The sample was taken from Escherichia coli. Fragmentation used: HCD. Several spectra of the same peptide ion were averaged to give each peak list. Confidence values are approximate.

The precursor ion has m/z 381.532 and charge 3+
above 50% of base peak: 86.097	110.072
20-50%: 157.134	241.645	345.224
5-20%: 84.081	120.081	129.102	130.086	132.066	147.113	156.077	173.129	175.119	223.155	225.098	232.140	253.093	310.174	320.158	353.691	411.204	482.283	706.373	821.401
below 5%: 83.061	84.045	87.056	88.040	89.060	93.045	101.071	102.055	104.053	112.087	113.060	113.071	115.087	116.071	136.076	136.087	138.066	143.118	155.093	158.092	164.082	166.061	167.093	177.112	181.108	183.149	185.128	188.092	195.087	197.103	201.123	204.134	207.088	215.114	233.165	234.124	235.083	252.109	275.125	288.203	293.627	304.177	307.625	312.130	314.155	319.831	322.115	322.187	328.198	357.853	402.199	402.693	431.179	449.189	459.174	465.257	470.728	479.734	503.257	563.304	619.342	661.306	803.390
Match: ALHN[Deamidated]SHHIGR
Estimated confidence: firm, 99%
Also possible: none found
PTMs: deamidation on N4
Elemental formula: C48H75N19O14
Calculated monoisotopic mass: 1141.5741 Da
Explained intensity: 69%
Protein match: Hydroxycarboxylate dehydrogenase B (hcxB, P30178)
Protein positions: 114-123
Taxon: Escherichia coli
Assignments:
86.097,immonium L/I
110.072,immonium H
112.087,immonium R-NH3
157.134,a2
158.092,y1-NH3
175.119,y1
185.128,b2
197.103,int. SH-CO
207.088,int. SH-H2O
215.114,y2-NH3
225.098,int. SH
232.140,y2
241.645,y4^2+
253.093,int. HN[Deamidated]
275.125,int. HH
304.177,b3-H2O
310.174,y5^2+
320.158,y8^3+
322.187,b3
328.198,y3-NH3
345.224,y3
353.691,y6^2+
357.853,y9^3+
402.199,y7-H2O^2+
402.693,y7-NH3^2+
411.204,y7^2+
465.257,y4-NH3
470.728,y8-H2O^2+
479.734,y8^2+
482.283,y4
619.342,y5
661.306,b6
706.373,y6
803.390,y7-H2O
821.401,y7